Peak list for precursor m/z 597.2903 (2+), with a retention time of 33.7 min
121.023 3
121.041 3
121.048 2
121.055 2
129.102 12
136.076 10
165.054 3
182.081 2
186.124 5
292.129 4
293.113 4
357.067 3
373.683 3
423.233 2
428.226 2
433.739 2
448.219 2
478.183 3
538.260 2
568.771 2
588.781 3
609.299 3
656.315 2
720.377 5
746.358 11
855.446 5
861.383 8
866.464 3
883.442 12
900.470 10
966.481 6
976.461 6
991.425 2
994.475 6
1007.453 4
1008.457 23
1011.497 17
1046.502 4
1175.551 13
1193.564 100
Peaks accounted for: b2 186.12; y6++ 373.68; y3 423.23; b4 448.22; y4 538.26; y9++ 568.77; parent-NH3++ 588.78; y5 609.30; b6 656.32; y6 746.36; y7 861.38; y8-NH3 991.43; y8 1008.46; parent 1193.56
Suggested sequence: GKFDHADRTF
Confidence: 0.99
Formula: C53H76N16O16 | Share of listed intensity explained: 54% | Bonds covered: 7 of 9 | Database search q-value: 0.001 | Protein match: Lipopolysaccharide-responsive and beige-like anchor protein (LRBA, P50851) | Position in protein: 2331-2340 | Stretches of unproven order: R8-F10
Apparently also in the isolation window: GKQRYSYQY, charge 2, m/z 596.79; its peaks: y1 182.08; b6 720.38; b7 883.44; y7 1007.45; b8 1011.50

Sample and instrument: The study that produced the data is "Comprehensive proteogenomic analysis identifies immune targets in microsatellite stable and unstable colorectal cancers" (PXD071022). Organism(s): Homo sapiens. Sample conditions: material: primary tumor tissue (colon); clinical group: colorectal adenocarcinoma; extract: HLA class I peptides (W6/32 immunoprecipitation). The peptides under study were measured in the absence of a protease digestion step. Note that the instrument was Orbitrap Ascend.